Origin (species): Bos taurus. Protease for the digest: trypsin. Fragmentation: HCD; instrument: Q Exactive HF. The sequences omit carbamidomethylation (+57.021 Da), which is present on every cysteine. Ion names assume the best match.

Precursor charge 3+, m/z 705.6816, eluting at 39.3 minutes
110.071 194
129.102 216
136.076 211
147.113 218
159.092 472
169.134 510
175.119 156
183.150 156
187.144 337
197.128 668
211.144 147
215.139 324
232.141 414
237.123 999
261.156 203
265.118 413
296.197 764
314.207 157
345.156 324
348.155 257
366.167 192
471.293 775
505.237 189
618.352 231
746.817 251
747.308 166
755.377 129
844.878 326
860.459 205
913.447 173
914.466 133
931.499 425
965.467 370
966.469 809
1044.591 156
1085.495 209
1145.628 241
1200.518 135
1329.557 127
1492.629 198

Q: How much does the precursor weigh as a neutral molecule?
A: 2114.023 Da = 3 × (m/z − 1.00728).

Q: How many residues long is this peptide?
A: It has 20 residues.

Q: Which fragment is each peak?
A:
175.119 y1 +R
232.141 y2 +G
505.237 y5 +TGN(deam)
755.377 y7 +HL
913.447 y9 +GT
1085.495 y11 +GD
1200.518 y12 +D
1329.557 y13 +E
1492.629 y14 +Y
746.817 y14^2+
844.878 y16^2+ +PV
215.139 b2 +IT
314.207 b3 +V
197.128 b2-H2O
296.197 b3-H2O
187.144 a2
110.071 imm(H)
136.076 imm(Y)

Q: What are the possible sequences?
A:
1) ITVIPVYEDGDGTHLTGN(deam)GR, 98%

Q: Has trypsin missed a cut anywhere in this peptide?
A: Missed cleavages: none.

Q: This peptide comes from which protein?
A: Collagen alpha-1(XII) chain (COL12A1, F1N401), residues 2095 to 2114.

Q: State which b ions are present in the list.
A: b2 and b3.